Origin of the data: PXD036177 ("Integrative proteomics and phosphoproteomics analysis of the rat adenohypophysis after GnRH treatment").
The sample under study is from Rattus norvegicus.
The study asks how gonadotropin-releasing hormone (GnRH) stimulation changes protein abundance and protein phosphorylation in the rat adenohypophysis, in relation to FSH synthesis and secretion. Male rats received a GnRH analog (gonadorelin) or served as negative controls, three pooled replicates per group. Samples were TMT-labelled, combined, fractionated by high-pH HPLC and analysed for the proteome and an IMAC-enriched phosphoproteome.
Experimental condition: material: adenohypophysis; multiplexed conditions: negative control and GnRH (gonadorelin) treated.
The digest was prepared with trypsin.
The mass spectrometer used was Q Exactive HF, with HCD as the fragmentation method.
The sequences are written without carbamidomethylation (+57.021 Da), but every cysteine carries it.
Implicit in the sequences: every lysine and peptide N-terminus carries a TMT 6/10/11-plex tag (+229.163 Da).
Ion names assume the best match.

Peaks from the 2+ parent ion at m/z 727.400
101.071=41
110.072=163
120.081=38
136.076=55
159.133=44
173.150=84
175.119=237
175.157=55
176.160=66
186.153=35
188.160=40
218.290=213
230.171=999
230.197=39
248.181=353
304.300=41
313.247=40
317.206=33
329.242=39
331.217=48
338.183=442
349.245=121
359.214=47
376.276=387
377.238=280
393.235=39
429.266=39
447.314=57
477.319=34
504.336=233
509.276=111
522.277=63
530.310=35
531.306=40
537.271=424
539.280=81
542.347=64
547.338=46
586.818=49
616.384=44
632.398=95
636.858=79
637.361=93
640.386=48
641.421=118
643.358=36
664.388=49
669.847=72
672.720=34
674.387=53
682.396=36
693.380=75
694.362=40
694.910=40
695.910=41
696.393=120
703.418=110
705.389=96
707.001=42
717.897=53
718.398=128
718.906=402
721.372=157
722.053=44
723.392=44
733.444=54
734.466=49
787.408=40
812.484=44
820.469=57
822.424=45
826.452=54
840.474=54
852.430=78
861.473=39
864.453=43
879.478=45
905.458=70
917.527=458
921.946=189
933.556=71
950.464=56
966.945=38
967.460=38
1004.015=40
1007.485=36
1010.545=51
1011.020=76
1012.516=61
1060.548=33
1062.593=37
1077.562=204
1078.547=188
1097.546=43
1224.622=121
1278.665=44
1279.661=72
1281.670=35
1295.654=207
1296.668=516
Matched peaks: y1+ +K 376.276, y2+ +A 447.314, y3+ +G 504.336, y4+ +Q 632.398, y5+ +T 733.444, y6+ +S 820.469, y7+ +P 917.527, y8+ +C 1077.562, y8++ 539.280, b1+ +F 377.238, b2+ +C 537.271, b6+ 950.464, b7+ +G 1007.485, a1+ 349.245, a2+ 509.276, prec-H2O++ 718.398, immonium Q 101.071, immonium F 120.081, tag ion 230.171
Peptide call: FCPSTQGAK (99%)
Modifications: only the fixed ones
Formula: C58[13C]8H106N14[15N]2O18S
Backbone bonds with an ion: 8 of 8
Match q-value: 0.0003
Protein's organism: Rattus norvegicus
Measured neutral mass: 1452.785 Da
Residues the ladder does not order: none